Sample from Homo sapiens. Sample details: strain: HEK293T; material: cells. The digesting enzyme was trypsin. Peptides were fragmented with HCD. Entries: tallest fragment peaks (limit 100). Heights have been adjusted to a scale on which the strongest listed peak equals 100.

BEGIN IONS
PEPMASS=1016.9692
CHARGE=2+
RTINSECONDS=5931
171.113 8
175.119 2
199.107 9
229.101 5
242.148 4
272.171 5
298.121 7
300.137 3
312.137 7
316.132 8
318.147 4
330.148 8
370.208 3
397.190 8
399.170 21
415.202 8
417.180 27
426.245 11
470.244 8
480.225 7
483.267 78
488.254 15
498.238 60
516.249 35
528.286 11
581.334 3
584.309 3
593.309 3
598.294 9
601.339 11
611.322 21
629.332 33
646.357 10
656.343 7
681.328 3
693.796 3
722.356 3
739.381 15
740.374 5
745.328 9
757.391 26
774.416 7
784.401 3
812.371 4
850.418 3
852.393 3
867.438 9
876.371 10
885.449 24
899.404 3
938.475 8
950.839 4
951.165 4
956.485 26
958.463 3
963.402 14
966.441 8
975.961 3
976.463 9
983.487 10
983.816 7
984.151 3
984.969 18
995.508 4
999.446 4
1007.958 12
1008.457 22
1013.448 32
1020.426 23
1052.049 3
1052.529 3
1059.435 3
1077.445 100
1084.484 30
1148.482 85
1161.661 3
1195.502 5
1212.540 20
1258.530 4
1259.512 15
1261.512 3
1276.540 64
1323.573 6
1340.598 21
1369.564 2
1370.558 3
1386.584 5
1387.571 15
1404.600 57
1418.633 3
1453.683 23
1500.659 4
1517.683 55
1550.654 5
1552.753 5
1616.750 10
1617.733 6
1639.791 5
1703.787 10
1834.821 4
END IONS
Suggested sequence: TPMSVLQQAGGSMM[Oxidation]DGPGPR [95%]
Backbone bonds with an ion: 18 of 19
Species: Homo sapiens
Stretches of unproven order: P17-G18
Marked peaks: 171.113 a2, 175.119 y1, 199.107 b2, 229.101 internal PM, 242.148 internal LQ, 272.171 y2, 298.121 internal PMS-H2O, 300.137 internal MSV-H2O, 312.137 b3-H2O, 316.132 internal PMS, 318.147 internal MSV, 330.148 b3, 370.208 internal LQQ, 399.170 b4-H2O, 415.202 internal PMSV, 417.180 b4, 426.245 y4, 483.267 y5, 488.254 a5, 498.238 b5-H2O, 516.249 b5, 528.286 internal PMSVL, 598.294 y6, 601.339 a6, 611.322 b6-H2O, 629.332 b6, 656.343 internal PMSVLQ, 681.328 y7-CH4SO, 693.796 y14-H2O^2, 739.381 b7-H2O, 745.328 y7, 757.391 b7, 812.371 y8-CH4SO, 852.393 y17^2, 867.438 b8-H2O, 876.371 y8, 885.449 b8, 899.404 y9-CH4SO, 938.475 b9-H2O, 956.485 b9, 963.402 y9, 966.441 y19^2, 984.969 prec-CH4SO^2, 1007.958 prec-H2O^2, 1008.457 prec-NH3^2, 1013.448 y11-CH4SO, 1020.426 y10, 1059.435 y11-H2O, 1077.445 y11, 1084.484 y12-CH4SO, 1148.482 y12, 1212.540 y13-CH4SO, 1258.530 y13-H2O, 1259.512 y13-NH3, 1276.540 y13, 1340.598 y14-CH4SO, 1386.584 y14-H2O, 1387.571 y14-NH3, 1404.600 y14, 1453.683 y15-CH4SO, 1500.659 y15-NH3, 1517.683 y15, 1550.654 b15, 1552.753 y16-CH4SO, 1616.750 y16, 1639.791 y17-CH4SO, 1703.787 y17, 1834.821 y18